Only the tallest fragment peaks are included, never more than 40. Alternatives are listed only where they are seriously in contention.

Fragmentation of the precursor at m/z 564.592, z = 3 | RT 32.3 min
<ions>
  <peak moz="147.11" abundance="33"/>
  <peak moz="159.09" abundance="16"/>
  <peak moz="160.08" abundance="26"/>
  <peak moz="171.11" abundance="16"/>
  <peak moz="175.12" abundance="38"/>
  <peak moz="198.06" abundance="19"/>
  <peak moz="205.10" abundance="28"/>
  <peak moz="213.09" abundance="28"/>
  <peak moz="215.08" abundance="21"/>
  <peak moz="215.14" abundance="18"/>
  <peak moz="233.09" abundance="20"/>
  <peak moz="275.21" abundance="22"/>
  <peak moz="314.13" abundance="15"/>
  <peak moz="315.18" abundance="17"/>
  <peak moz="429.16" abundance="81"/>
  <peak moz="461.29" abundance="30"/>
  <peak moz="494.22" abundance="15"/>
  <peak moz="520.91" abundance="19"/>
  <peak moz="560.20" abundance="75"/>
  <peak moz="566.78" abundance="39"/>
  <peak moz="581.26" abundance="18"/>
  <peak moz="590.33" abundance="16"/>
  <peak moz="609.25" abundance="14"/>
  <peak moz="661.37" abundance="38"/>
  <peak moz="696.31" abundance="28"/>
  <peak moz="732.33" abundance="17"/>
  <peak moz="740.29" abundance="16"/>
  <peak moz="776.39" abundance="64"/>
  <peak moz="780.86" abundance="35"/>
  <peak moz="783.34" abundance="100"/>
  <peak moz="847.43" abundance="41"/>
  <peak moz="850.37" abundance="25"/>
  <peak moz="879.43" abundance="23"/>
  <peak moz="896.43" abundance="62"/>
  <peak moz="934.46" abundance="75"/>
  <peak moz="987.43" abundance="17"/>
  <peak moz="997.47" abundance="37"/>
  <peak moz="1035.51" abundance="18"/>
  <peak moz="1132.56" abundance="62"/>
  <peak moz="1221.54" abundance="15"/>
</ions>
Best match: MPDTDPTASDAEWKK (98%)
Calculated mass: 1690.7509 Da
Share of listed intensity explained: 55%
Neutral mass: 1690.754 Da
Assignments: {"y1": 147.11, "imm(W)": 159.09, "int PD": 213.09, "y2": 275.21, "int PDT": 314.13, "int WK": 315.18, "int PDTD": 429.16, "y3": 461.29, "y14^3": 520.91, "b5": 560.20, "y10^2": 566.78, "y4": 590.33, "y5": 661.37, "y13^2": 732.33, "b7-18": 740.29, "y6": 776.39, "y14^2": 780.86, "y8": 934.46, "y9": 1035.51, "y10": 1132.56}

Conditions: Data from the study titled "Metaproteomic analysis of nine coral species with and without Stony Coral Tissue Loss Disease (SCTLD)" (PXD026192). The sample: organism: Meandrina meandrites; material: coral nubbin (tissue with skeleton). Proteins were subjected to digestion with trypsin. Acquired on Orbitrap Fusion Lumos.